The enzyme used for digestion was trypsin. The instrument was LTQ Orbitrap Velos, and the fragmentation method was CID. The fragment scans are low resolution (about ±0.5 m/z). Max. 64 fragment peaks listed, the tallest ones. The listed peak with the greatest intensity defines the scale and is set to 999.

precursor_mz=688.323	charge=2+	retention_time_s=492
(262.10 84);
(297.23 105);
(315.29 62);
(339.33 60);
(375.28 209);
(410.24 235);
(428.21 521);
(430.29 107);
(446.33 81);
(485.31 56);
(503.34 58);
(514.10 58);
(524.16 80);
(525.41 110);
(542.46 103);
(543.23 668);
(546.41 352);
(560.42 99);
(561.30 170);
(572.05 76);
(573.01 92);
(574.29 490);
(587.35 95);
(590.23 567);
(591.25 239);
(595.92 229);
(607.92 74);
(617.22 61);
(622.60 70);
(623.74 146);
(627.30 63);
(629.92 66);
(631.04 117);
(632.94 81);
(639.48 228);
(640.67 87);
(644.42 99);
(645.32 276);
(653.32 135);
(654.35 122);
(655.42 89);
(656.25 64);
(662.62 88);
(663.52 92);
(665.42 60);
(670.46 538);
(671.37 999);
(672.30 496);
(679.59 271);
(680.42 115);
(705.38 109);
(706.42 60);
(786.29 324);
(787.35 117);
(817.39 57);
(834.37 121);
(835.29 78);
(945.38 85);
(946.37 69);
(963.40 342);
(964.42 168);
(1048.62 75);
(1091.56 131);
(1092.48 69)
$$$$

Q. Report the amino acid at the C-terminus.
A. K, that is, lysine.

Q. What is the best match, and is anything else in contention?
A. GQVKEEDNSNQK (99%)

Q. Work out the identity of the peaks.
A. 546.41 y9++; 590.23 y5; 591.25 y5 M+1; 595.92 y10++; 653.32 b6-H2O; 671.37 b6; 672.30 b6 M+1; 679.59 p-H2O++; 705.38 y6; 706.42 y6 M+1; 786.29 b7; 787.35 b7 M+1; 817.39 y7-NH3; 834.37 y7; 835.29 y7 M+1; 945.38 y8-H2O; 963.40 y8; 964.42 y8 M+1; 1091.56 y9; 1092.48 y9 M+1

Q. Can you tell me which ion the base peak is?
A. m/z 671.37 is labelled b6, which refers to the first 6 residues (GQVKEE), charge 1+.